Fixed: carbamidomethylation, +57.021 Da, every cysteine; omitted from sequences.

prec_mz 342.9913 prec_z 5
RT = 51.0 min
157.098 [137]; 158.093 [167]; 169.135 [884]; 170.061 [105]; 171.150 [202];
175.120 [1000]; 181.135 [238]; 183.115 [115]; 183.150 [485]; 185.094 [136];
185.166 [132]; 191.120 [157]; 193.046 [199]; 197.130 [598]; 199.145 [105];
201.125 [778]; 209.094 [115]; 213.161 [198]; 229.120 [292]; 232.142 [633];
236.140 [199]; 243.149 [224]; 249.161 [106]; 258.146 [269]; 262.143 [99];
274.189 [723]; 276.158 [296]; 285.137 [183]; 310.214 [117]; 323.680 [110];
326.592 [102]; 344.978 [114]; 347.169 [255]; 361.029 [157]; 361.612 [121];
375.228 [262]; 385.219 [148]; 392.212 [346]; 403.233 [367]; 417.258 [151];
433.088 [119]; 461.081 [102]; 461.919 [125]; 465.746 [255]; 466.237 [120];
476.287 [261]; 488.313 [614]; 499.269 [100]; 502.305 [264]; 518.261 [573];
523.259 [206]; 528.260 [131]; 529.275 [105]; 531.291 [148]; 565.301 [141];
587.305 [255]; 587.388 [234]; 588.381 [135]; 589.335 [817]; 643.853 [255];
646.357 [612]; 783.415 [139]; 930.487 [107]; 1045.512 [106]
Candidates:
1. VVEPLKDFHKDEVR 99%
PTMs: none
Monoisotopic mass: 1709.9101 Da
Mass error: +5.9 ppm
Intensity explained: 36%
Source protein: GMP synthase (glutamine-hydrolyzing) (A0A8R1WHW2)
Location: 400-413
Taxon: Bombyx mori
Order not shown by the fragments: none
Peak assignments:
157.098 [137] [unassigned]; 158.093 [167] [y1-NH3]; 169.135 [884] [unassigned]; 170.061 [105] [unassigned]; 171.150 [202] [a2];
175.120 [1000] [y1]; 181.135 [238] [b2-H2O]; 183.115 [115] [unassigned]; 183.150 [485] [unassigned]; 185.094 [136] [unassigned];
185.166 [132] [unassigned]; 191.120 [157] [unassigned]; 193.046 [199] [unassigned]; 197.130 [598] [unassigned]; 199.145 [105] [b2];
201.125 [778] [unassigned]; 209.094 [115] [unassigned]; 213.161 [198] [unassigned]; 229.120 [292] [unassigned]; 232.142 [633] [unassigned];
236.140 [199] [unassigned]; 243.149 [224] [unassigned]; 249.161 [106] [unassigned]; 258.146 [269] [unassigned]; 262.143 [99] [unassigned];
274.189 [723] [y2]; 276.158 [296] [unassigned]; 285.137 [183] [unassigned]; 310.214 [117] [unassigned]; 323.680 [110] [y5(2+)];
326.592 [102] [unassigned]; 344.978 [114] [unassigned]; 347.169 [255] [unassigned]; 361.029 [157] [unassigned]; 361.612 [121] [unassigned];
375.228 [262] [unassigned]; 385.219 [148] [y3-H2O]; 392.212 [346] [y6(2+)]; 403.233 [367] [y3]; 417.258 [151] [unassigned];
433.088 [119] [unassigned]; 461.081 [102] [unassigned]; 461.919 [125] [y11(3+)]; 465.746 [255] [y7(2+)]; 466.237 [120] [unassigned];
476.287 [261] [unassigned]; 488.313 [614] [unassigned]; 499.269 [100] [unassigned]; 502.305 [264] [unassigned]; 518.261 [573] [y4];
523.259 [206] [y8(2+)]; 528.260 [131] [internal KDFH]; 529.275 [105] [unassigned]; 531.291 [148] [unassigned]; 565.301 [141] [unassigned];
587.305 [255] [y9(2+)]; 587.388 [234] [unassigned]; 588.381 [135] [unassigned]; 589.335 [817] [unassigned]; 643.853 [255] [y10(2+)];
646.357 [612] [y5]; 783.415 [139] [y6]; 930.487 [107] [y7]; 1045.512 [106] [y8]

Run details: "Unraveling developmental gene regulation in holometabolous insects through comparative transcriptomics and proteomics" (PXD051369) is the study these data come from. The biological material was derived from Bombyx mori. Experimental condition: material: whole animal; time: egg, freshly laid (white); stage: egg. Proteins were digested with trypsin. MS2 spectra: HCD, acquired on Orbitrap Exploris 480.